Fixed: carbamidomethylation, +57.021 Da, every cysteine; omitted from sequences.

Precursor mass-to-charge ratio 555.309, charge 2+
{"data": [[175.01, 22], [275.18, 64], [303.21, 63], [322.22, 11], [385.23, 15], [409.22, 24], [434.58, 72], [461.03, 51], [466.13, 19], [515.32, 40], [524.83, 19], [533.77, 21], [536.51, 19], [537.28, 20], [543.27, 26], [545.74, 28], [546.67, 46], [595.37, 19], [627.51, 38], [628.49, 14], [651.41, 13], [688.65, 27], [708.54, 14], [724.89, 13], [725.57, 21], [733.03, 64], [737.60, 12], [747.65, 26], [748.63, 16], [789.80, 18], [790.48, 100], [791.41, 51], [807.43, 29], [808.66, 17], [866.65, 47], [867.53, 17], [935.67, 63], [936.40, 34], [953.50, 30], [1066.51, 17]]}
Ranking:
1) [Delta:H(2)C(2)]-YLYEIARR [highly likely]
Modified residues: an acetaldehyde adduct on the N-terminus | Matched intensity: 35% | Backbone bonds with an ion: 6 of 7 | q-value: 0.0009 | Measured neutral mass: 1108.603 Da | Order not fixed by the main ion series: A6-R7
Peak assignments: y(1) +R at 175.01, y(4) +IAR at 515.32, y(6) +YE at 807.43, y(7)^2 +L at 461.03, b(2) +[Delta:H(2)C(2)]-YL at 303.21, b(3) +Y at 466.13, b(4) +E at 595.37, b(5) +I at 708.54, b(7) +AR at 935.67, y(3)-NH3 at 385.23, a(2) at 275.18, parent-H2O^2 at 546.67

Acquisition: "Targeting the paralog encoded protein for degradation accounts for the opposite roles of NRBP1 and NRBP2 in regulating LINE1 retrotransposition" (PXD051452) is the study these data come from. The sample derives from Homo sapiens. Sample conditions: strain: MCF-7; material: cells; extract: immunoprecipitate, in-gel trypsin digest. Digested with trypsin. Fragments were measured at unit resolution, so match them within 0.5 m/z.